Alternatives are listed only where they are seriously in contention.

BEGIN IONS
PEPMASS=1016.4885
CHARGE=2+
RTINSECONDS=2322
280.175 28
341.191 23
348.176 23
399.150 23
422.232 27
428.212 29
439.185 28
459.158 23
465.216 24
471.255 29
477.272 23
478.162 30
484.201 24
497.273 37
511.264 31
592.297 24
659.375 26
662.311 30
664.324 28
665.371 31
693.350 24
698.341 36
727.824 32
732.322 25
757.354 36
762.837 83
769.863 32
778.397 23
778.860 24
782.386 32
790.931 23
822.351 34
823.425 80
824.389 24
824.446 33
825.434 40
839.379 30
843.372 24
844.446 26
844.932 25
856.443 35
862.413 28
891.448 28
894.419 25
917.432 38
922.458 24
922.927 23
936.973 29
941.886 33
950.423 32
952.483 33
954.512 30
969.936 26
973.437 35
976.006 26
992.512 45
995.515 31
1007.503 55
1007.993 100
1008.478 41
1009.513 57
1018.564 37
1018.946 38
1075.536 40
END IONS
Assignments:
- b4, 477.272
- b6, 693.350
- y12^2, 727.824
- y7, 823.425
- precursor-NH3^2, 1007.993
- y9, 1075.536
Possible peptides:
  TVIYTDYTHDPTSSLYR (prob. 0.90)
PTMs: none
Formula: C91H134N22O31
Calculated mass: 2030.9585 Da
Precursor error: +1.9 ppm
Intensity explained: 14%
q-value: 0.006
Neutral mass: 2030.962 Da
Residues whose order the peaks leave open: T1-Y4, Y7-T8, H9-D10, P11-R17

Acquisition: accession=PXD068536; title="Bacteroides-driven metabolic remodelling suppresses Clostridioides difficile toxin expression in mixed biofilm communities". The sample under study is from Phocaeicola dorei CL02T00C15. The proteins were cleaved with trypsin. Note that the instrument was timsTOF Pro.